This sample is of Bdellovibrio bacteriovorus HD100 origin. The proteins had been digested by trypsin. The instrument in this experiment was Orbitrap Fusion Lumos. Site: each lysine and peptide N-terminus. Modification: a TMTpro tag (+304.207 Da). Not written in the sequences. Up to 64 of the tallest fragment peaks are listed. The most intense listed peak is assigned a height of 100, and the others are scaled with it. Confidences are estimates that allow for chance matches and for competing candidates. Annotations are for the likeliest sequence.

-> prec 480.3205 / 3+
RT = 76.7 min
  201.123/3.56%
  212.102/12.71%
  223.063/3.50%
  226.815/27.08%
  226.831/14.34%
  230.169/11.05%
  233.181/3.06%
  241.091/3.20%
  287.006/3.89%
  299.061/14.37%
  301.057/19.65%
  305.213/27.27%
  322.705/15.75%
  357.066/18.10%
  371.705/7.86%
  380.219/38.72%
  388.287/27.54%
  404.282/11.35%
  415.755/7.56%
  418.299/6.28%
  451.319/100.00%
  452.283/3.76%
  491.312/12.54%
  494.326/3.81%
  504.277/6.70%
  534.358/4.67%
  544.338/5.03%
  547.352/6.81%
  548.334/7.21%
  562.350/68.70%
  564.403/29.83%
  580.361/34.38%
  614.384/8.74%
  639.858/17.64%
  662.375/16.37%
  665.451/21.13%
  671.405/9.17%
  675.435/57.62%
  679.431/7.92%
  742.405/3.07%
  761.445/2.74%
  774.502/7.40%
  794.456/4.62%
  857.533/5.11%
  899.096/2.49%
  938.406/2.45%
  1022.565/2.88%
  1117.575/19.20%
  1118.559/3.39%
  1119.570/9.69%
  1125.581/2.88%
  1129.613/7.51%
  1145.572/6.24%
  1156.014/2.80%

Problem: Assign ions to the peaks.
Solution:
- y_1 +K, 451.319
- y_2 +L, 564.403
- y_3 +T, 665.451
- b_1 +V, 404.282
- b_2 +S, 491.312
- b_3 +A, 562.350
- b_4 +L, 675.435
- b_5 +V, 774.502
- b_3-H2O, 544.338
- b_6-H2O, 857.533
- a_3, 534.358
- int(VT), 201.123
- tag ion, 305.213

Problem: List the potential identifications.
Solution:
#1 VSALVTLK - 0.99

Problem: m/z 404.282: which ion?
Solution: m/z 404.282, ion b_1, the first residue (V), charge 1+.

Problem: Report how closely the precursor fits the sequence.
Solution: Theory gives m/z 480.3211; the error is then -1.3 ppm.